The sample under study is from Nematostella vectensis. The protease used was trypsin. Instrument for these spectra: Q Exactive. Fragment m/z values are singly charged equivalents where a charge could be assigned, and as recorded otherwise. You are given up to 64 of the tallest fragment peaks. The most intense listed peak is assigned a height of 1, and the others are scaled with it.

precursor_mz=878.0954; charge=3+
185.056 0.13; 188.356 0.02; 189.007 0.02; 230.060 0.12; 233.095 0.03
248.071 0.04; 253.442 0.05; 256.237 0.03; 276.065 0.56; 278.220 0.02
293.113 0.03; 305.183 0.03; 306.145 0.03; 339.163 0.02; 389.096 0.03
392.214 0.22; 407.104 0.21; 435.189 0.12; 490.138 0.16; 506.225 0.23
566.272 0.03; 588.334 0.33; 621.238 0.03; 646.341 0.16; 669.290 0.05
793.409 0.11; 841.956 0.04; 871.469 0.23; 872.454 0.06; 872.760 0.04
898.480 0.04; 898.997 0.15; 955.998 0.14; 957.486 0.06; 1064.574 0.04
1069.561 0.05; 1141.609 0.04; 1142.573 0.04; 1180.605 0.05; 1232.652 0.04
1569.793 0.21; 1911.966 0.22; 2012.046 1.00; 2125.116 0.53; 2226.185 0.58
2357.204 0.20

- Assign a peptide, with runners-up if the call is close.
  1. C(+57.02)DMTLTDLLGELQRDPWPVSTGK [99%]

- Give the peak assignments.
  2012.046 -> y18 | 2226.185 -> y20 | 276.065 -> b2 | 2125.116 -> y19 | 588.334 -> y6 | 871.469 -> y8 | 392.214 -> y4 | 1569.793 -> y14 | 407.104 -> b3 | 2357.204 -> y21 | 490.138 -> b4-18 | 955.998 -> y17^2 | 248.071 -> a2 | 841.956 -> y15^2 | 898.480 -> y16^2 | 1142.573 -> y10 | 389.096 -> b3-18 | 305.183 -> y3 | 621.238 -> b5 | 233.095 -> internal-MT

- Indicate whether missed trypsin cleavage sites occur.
  1 missed: after R14.

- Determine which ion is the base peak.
  Ion y18 is the peak at m/z 2012.046: the last 18 residues (TDLLGELQRDPWPVSTGK), charge 1+.

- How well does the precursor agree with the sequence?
  Error in ppm: -1.1 (calculated m/z 878.0964).